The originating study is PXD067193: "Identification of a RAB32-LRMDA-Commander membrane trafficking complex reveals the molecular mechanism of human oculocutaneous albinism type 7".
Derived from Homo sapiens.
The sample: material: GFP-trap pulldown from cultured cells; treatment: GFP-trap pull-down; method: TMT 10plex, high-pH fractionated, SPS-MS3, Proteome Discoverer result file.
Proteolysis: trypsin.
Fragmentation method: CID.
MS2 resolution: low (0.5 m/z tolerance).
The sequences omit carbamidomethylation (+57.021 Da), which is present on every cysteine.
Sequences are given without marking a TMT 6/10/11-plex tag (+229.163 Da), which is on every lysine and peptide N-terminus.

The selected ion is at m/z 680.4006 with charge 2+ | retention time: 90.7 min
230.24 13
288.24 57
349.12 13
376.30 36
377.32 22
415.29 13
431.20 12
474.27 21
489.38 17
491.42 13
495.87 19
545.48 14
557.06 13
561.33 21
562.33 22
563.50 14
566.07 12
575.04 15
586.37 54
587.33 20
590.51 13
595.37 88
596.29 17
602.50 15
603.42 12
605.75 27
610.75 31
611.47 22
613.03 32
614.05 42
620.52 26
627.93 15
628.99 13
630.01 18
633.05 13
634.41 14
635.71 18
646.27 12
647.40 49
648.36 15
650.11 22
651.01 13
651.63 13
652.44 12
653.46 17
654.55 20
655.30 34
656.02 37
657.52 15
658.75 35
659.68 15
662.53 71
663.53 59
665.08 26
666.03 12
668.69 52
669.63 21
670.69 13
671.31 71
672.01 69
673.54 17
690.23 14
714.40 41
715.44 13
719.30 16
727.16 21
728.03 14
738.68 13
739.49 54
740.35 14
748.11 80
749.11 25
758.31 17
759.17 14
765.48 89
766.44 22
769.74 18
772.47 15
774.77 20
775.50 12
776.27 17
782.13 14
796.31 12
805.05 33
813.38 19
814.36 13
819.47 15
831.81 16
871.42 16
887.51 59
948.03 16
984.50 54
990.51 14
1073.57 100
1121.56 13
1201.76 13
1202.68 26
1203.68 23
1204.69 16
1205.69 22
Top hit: SYDYLLK (0.80); anything else (0.20)
Marked peaks: 376.30: y1, 489.38: y2, 595.37: b3, 596.29: b3 iso1, 602.50: y3, 671.31: prec-H2O 2+, 758.31: b4, 765.48: y4, 766.44: y4 iso1, 871.42: b5, 984.50: b6